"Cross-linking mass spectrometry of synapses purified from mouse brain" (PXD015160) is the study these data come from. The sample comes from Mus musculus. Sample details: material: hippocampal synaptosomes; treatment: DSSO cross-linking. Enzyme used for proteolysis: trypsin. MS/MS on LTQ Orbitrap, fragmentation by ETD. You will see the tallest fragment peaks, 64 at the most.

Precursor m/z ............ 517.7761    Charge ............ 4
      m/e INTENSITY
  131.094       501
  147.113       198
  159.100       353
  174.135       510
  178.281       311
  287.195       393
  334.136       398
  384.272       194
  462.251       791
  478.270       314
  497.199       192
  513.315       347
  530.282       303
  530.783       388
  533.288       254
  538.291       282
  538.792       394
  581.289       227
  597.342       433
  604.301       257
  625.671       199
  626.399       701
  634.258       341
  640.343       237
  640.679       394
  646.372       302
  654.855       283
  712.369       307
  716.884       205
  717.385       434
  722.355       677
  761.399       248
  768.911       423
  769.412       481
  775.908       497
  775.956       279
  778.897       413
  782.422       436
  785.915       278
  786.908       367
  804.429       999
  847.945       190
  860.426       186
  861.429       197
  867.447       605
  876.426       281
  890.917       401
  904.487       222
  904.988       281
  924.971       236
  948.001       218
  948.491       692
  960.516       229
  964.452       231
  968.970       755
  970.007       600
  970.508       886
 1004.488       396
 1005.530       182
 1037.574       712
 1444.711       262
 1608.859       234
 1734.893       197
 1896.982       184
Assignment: RLPELNPAERDDLASIMK (99%)
Modifications: none
Precursor mass error: -1.4 ppm
Backbone bonds with an ion: 14 of 17
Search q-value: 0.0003
Protein's organism: Mus musculus
Assignments: 804.429 = c14^2, 970.508 = c17^2+i, 462.251 = z4, 1037.574 = c9, 626.399 = c5, 948.491 = z17^2, 722.355 = z13^2, 970.007 = c17^2, 174.135 = c1, 131.094 = z1, 769.412 = c13^2+i, 597.342 = c10^2, 768.911 = c13^2, 778.897 = z14^2, 513.315 = c4, 478.270 = y4, 712.369 = c12^2, 646.372 = z6, 654.855 = c11^2, 876.426 = z8, 904.988 = c16^2+i, 1444.711 = z13+1, 533.288 = z5, 761.399 = z7, 581.289 = z10^2, 904.487 = c16^2, 147.113 = y1, 384.272 = c3, 847.945 = c15^2, 1896.982 = z17+1